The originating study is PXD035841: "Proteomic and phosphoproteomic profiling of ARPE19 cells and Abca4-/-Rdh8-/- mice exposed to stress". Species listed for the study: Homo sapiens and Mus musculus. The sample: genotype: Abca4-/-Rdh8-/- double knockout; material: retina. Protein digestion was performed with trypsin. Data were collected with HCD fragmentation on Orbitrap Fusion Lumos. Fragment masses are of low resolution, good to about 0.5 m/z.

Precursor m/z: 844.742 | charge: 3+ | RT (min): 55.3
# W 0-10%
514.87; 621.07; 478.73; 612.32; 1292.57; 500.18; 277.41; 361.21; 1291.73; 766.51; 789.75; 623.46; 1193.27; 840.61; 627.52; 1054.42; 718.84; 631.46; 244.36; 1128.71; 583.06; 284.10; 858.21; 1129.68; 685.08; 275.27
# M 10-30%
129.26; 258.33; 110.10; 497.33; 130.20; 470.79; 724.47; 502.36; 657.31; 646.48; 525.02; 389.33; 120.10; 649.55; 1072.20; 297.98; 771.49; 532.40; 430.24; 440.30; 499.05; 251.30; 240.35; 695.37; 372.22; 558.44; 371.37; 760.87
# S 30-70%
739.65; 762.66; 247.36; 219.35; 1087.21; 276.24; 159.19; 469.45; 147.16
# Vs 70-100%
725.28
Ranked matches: {"FVIHC(cam)NSPVWGADKC(cam)EELLEK as its M+1 isotope": "90%"}
Calculated mass: 2530.1985 Da | Explained intensity: 47%
Fragment matches:
* 739.65 = y(12)^2
* 762.66 = y(19)^3
* 247.36 = b(2)
* 276.24 = y(2)
* 159.19 = immonium W
* 147.16 = y(1)
* 110.10 = immonium H
* 497.33 = b(4)
* 502.36 = y(4)
* 657.31 = b(5)
* 646.48 = y(11)^2
* 525.02 = y(8)^2
* 389.33 = y(3)
* 120.10 = immonium F
* 649.55 = b(11)^2
* 1072.20 = b(18)^2
* 771.49 = b(6)
* 372.22 = y(3)-NH3
* 371.37 = y(3)-H2O
* 621.07 = b(10)^2
* 1291.73 = y(11)
* 1193.27 = b(20)^2
* 1054.42 = b(9)
* 631.46 = y(5)
* 1128.71 = b(19)^2
* 685.08 = b(12)^2